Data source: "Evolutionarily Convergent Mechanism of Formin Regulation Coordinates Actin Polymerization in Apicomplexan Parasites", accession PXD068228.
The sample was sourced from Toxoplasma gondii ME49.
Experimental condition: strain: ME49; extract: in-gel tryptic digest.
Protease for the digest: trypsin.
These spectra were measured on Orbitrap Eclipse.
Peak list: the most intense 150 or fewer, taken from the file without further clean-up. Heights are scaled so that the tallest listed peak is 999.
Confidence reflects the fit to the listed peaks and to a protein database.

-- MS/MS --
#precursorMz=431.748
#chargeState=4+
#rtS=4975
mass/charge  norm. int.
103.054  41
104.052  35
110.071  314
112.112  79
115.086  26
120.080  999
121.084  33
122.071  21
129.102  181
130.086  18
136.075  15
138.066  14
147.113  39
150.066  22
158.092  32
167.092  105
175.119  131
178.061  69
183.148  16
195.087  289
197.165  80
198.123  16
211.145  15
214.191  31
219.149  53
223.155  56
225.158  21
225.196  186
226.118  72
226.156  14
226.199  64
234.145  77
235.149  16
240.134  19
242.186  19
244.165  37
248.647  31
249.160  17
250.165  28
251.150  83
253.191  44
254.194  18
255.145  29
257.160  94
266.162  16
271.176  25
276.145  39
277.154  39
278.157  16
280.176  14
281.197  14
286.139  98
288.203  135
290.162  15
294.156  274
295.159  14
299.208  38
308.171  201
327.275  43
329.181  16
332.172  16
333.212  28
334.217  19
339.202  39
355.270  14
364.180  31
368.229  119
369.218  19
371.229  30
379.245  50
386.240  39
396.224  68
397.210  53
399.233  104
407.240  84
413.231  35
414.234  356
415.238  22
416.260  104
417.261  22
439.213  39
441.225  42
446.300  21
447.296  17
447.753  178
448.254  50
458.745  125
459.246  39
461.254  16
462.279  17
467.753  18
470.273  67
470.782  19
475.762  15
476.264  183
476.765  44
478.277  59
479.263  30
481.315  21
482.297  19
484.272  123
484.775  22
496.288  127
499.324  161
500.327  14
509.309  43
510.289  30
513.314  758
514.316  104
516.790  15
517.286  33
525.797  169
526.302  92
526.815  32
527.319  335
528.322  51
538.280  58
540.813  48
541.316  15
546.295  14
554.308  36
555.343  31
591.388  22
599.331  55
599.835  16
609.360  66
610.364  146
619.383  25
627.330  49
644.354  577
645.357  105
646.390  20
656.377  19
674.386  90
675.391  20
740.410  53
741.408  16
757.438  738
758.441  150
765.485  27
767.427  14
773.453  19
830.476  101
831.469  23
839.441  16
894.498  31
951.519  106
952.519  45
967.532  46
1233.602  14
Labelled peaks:
175.119: y1
288.203: y2
416.260: y3
513.314: y4
257.160: y4 2+
644.354: y5
757.438: y6
894.498: y7
447.753: y7 2+
951.519: y8
476.264: y8 2+
525.797: y9 2+
599.331: y10 2+
242.186: b2
299.208: b3
414.234: b4
527.319: b5
674.386: b6
773.453: b7
830.476: b8
967.532: b9
484.272: b9 2+
540.813: b10 2+
517.286: b14 3+
158.092: y1-NH3
271.176: y2-NH3
399.233: y3-NH3
496.288: y4-NH3
248.647: y4-NH3 2+
627.330: y5-NH3
740.410: y6-NH3
467.753: y8-NH3 2+
225.158: b2-NH3
281.197: b3-H2O
396.224: b4-H2O
397.210: b4-NH3
509.309: b5-H2O
510.289: b5-NH3
656.377: b6-H2O
329.181: b6-NH3 2+
475.762: b9-NH3 2+
214.191: a2
386.240: a4
499.324: a5
646.390: a6
167.092: GH-CO internal
195.087: GH internal
198.123: PQ-CO internal
223.155: HL-CO internal
226.118: PQ internal
251.150: HL internal
286.139: IGD internal
294.156: VGH internal
308.171: GHL internal
339.202: PQL internal
407.240: VGHL internal
439.213: GHLM internal
441.225: FVGH internal
104.052: imm M
110.071: imm H
120.080: imm F
121.084: imm F iso1
295.159: VGH internal iso1
415.238: b4 iso1
417.261: y3 iso1
448.254: y7 2+ iso1
476.765: y8 2+ iso1
484.775: b9 2+ iso1
500.327: a5 iso1
514.316: y4 iso1
526.302: y9 2+ iso1
528.322: b5 iso1
541.316: b10 2+ iso1
599.835: y10 2+ iso1
645.357: y5 iso1
675.391: b6 iso1
741.408: y6-NH3 iso1
758.441: y6 iso1
952.519: y8 iso1
Proposed sequence: KIGDLFVGHLMPQLR
Assignment confidence: 99%
Chemical formula: C79H130N22O19S
Bond coverage: 13 of 14
Measured neutral mass: 1722.963 Da
Order taken from the database: K1-I2